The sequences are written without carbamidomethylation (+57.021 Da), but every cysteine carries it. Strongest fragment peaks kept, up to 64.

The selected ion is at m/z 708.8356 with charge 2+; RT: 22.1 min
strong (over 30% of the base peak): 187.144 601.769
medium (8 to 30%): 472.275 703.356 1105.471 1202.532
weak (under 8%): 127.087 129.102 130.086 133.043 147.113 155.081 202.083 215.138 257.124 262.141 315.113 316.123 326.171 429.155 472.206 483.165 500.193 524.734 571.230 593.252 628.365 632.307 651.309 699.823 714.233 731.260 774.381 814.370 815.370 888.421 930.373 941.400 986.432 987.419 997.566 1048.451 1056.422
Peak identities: 147.11 y1 +K; 262.14 y2 +D; 472.28 y4 +PL; 632.31 y5 +C; 703.36 y6 +A; 774.38 y7 +A; 888.42 y8 +N; 1048.45 y9 +C; 524.73 y9++; 1105.47 y10 +G; 1202.53 y11 +P; 601.77 y11++; 215.14 b2 +TI; 129.10 y1-H2O; 130.09 y1-NH3; 593.25 y11-NH3++; 187.14 a2; 699.82 p-H2O++; 127.09 internal-PG-CO; 155.08 internal-PG; 257.12 internal-NAA; 315.11 internal-PGC; 326.17 internal-PLD; 429.16 internal-PGCN; 500.19 internal-PGCNA; 571.23 internal-PGCNAA; 133.04 C(cam) immonium
Possible sequences:
1. TIPGCNAACPLDK: 99%
PTMs: only the fixed ones | Calculated monoisotopic mass: 1415.6537 Da | Matched intensity: 83% | Protein's organism: Nezara viridula | Peptide ends: one end was not made by the enzyme

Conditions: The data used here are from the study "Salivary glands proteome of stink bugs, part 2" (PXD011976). This sample is of Nezara viridula origin. Recorded for this sample: material: salivary glands; sex and stage: mature female; extract: soluble protein extract, trypsin digest. Digest: trypsin. Note that the instrument was Q Exactive Plus.